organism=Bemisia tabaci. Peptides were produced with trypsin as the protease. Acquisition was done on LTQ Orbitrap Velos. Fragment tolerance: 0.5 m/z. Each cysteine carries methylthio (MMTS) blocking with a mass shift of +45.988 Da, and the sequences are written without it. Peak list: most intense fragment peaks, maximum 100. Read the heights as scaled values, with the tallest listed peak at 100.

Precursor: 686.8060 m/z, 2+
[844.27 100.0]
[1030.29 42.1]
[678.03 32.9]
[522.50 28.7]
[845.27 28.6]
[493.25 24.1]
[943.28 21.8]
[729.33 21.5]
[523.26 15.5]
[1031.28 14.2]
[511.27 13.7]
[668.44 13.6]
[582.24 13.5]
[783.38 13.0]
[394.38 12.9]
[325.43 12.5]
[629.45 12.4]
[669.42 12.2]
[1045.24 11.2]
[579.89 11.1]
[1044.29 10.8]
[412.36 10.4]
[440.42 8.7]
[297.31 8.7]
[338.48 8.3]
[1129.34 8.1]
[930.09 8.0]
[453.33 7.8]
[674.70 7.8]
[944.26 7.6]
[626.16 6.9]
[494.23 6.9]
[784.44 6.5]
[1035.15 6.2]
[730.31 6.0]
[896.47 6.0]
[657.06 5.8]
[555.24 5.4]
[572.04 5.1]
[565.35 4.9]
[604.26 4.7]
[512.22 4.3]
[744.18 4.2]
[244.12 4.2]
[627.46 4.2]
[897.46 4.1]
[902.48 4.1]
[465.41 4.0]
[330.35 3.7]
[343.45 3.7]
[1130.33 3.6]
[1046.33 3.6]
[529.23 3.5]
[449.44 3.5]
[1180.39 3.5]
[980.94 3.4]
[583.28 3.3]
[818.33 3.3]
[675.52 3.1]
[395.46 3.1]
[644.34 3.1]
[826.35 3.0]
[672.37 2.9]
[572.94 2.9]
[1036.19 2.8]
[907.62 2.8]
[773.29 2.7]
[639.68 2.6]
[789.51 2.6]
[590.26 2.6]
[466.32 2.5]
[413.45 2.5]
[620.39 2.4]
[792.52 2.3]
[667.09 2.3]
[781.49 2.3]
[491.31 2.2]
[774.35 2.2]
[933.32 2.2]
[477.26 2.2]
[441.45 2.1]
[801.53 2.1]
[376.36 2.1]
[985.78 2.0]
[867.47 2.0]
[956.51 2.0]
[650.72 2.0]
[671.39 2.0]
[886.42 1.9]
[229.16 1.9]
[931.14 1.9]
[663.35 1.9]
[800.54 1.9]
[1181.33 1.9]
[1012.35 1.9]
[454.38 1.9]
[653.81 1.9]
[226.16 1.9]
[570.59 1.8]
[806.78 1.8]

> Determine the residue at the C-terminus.
R, that is, arginine.

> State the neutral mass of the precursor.
The calculation (m/z − 1.00728) × 2 returns 1371.597 Da.

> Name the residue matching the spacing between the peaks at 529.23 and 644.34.
Between the peaks lies a gap of 115.11, matching aspartate (D), for which the residue mass is 115.03.

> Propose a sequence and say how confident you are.
ENVSVDFEDYR (very strong, 99%)

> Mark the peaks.
453.33: y3, 582.24: y4, 729.33: y5, 844.27: y6, 943.28: y7, 1030.29: y8, 1129.34: y9, 244.12: b2, 529.23: b5, 644.34: b6, 826.35: y6-H2O, 511.27: b5-H2O, 626.16: b6-H2O, 773.29: b7-H2O, 902.48: b8-H2O, 1180.39: b10-H2O, 678.03: precursor-H2O^2, 454.38: y3+i, 583.28: y4+i, 730.31: y5+i, 845.27: y6+i, 944.26: y7+i, 1031.28: y8+i, 1130.33: y9+i

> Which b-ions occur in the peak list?
b2, b5 and b6.

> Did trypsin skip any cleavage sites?
No missed sites.

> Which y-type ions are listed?
y3, y4, y5, y6, y7, y8 and y9.